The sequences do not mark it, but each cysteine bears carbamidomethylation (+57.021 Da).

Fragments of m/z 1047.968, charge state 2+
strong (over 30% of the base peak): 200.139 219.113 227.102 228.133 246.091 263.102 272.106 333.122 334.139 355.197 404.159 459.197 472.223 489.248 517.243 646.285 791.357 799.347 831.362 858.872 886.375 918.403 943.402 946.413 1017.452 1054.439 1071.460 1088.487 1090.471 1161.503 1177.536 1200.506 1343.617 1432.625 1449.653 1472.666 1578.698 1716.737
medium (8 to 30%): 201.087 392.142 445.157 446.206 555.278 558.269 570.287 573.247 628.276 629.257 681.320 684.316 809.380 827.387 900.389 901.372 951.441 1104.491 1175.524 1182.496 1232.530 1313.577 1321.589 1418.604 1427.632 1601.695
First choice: ASMNLEQGSPEKAEEDFAAA
Certainty: secure
Close rivals: none found
Protein: Mitochondrial import receptor subunit-like protein (CTHT_0062880, G0SE88)
Position in protein: 376-395
Observed mass: 2093.921 Da
Cleavage: one end was not made by the enzyme
Order taken from the database: A1-N4, P10-E11, K12-A13, E15-D16, F17-A20
Fragment assignments:
b3-18	272.106
internal SMN	333.122
internal DFA	334.139
internal PEK	355.197
internal EDF	392.142
b4	404.159
internal AEED	445.157
internal SMNL	446.206
a5	489.248
b5	517.243
internal PEKAE	555.278
b6-18	628.276
b6-17	629.257
b6	646.285
internal PEKAEE	684.316
b8	831.362
b16(2+)	858.872
b9-18	900.389
b9-17	901.372
b9	918.403
y9	951.441
y11	1177.536
y13	1321.589
b13	1343.617
y14-17	1432.625
y14	1449.653
b14	1472.666
y15	1578.698
b16	1716.737

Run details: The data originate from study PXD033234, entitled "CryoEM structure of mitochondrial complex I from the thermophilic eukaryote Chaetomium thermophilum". The sample derives from Thermochaetoides thermophila. Sample conditions: material: purified mitochondrial complex I. Enzymatic digestion was performed using trypsin. Instrument: Orbitrap Fusion Lumos (fragmentation by HCD).